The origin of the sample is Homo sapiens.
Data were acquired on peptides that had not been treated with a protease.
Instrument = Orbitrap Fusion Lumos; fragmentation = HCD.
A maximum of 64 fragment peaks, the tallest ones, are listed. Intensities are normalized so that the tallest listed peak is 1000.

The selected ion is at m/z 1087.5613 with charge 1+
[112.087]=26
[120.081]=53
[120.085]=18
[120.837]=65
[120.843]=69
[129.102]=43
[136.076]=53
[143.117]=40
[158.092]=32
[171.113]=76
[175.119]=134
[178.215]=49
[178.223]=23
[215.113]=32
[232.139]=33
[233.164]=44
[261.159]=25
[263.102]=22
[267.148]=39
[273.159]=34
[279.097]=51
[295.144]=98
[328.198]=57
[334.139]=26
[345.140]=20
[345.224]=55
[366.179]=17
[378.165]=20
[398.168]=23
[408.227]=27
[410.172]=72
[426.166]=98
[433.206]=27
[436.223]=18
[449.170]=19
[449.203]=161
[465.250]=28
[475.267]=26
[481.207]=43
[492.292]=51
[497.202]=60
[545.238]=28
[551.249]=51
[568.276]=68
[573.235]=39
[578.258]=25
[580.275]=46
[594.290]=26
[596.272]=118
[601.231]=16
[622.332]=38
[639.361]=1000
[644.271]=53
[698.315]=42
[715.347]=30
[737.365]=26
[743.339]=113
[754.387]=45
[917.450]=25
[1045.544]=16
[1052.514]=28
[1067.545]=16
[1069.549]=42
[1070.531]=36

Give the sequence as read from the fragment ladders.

The precursor at m/z 1087.5613 with charge 1+ has a neutral mass of 1086.554 Da.

y ions: C-terminus first, starting mass water plus a proton (19.018):
y1 175.119: +156.101 = R
y2 232.139: +57.020 = G
y3 345.224: +113.085 = L/I
y4 492.292: +147.068 = F
y5 639.361: +147.069 = F
y6 754.387: +115.026 = D
y7 917.450: +163.063 = Y
MH+ - last y ion: 170.11 = tentatively A + V, or G + L/I, order unknown

Reading the b ions from the N-terminus, with a proton (1.007) as the start:
b2 171.113: +170.106 = tentatively A + V, or G + L/I, order unknown
b4 449.203: +278.090 = tentatively D + Y, or F + M, or M + M(+15.99), order unknown
b5 596.272: +147.069 = F
b6 743.339: +147.067 = F
From the last b ion to the whole peptide (MH+, less water): 326.21 = residues left unassigned

Reading, N- to C-terminus: [170.106 Da]YDFFLGR (unresolved stretches are given as masses). L stands for leucine or isoleucine, which have the same mass.

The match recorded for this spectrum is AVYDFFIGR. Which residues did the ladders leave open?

170.106 = AV (calculated 170.106)
Total: 1086.550 Da calculated, 1086.554 Da from the precursor.

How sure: near certain, 99%
Peak annotations: 639.36 y5; 449.20 b4; 175.12 y1; 596.27 b5; 743.34 b6; 426.17 int. YDF; 295.14 int. FF; 171.11 b2; 410.17 int. DFF; 568.28 a5; 345.22 y3; 136.08 immonium Y; 120.08 immonium F; 492.29 y4; 279.10 int. YD; 754.39 y6; 233.16 int. FI-CO; 1069.55 precursor-H2O; 143.12 a2; 573.24 int. YDFF; 267.15 int. FF-CO; 622.33 y5-NH3; 1070.53 precursor-NH3; 232.14 y2; 715.35 a6; 465.25 int. FFIG; 408.23 int. FFI; 475.27 y4-NH3; 112.09 immonium R-NH3; 737.37 y6-NH3; 261.16 int. FI; 578.26 b5-H2O; 917.45 y7; 263.10 int. DF; 378.17 int. VYD